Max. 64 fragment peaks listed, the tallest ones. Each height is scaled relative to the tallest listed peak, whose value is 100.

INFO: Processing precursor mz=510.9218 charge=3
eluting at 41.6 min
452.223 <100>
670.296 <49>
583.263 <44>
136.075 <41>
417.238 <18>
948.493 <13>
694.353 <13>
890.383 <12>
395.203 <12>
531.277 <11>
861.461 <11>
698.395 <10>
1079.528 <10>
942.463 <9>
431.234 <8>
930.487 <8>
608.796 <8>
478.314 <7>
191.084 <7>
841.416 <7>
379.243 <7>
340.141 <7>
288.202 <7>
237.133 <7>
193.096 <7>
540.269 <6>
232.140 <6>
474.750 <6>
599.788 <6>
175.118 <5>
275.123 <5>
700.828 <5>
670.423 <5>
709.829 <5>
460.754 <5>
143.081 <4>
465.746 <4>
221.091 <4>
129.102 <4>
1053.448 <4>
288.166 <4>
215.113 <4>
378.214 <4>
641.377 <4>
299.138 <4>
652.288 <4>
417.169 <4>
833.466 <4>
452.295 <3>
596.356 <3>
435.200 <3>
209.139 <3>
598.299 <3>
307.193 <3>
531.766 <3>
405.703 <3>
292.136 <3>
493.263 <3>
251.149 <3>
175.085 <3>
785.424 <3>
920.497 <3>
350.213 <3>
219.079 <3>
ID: KIHVYGYSMGYGR 99%
Elemental formula: C70H103N19O18S
Theoretical neutral mass: 1529.7449 Da
Mass error: -0.9 ppm
Cleavages seen: 10 of 12
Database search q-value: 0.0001
Species: Mus musculus
Peaks accounted for: y1 (175.118), y2 (232.140), y3 (395.203), y4 (452.223), y5 (583.263), y5 2+ (292.136), y6 (670.296), y8 (890.383), y9 (1053.448), b3 (379.243), b4 (478.314), b5 (641.377), b6 (698.395), b7 (861.461), b7 2+ (431.234), b8 (948.493), b8 2+ (474.750), b9 (1079.528), b9 2+ (540.269), y2-NH3 (215.113), y4-NH3 (435.200), y6-H2O (652.288), b8-H2O (930.487), b8-H2O 2+ (465.746), a7 (833.466), a8 (920.497), internal SM-CO (191.084), internal YG-CO (193.096), internal HV-CO (209.139), internal SM (219.079), internal YG (221.091), internal HV (237.133), internal IH (251.149), imm(Y) (136.075)

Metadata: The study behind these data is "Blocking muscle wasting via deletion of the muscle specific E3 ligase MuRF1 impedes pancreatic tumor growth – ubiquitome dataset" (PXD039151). Sample from Mus musculus. Sample conditions: material: tibialis anterior muscle (pooled); extract: diGly (K-ε-GG) ubiquitin remnant peptide enrichment. The protein sample was treated with trypsin for digestion. Acquired on Orbitrap Fusion Lumos with HCD.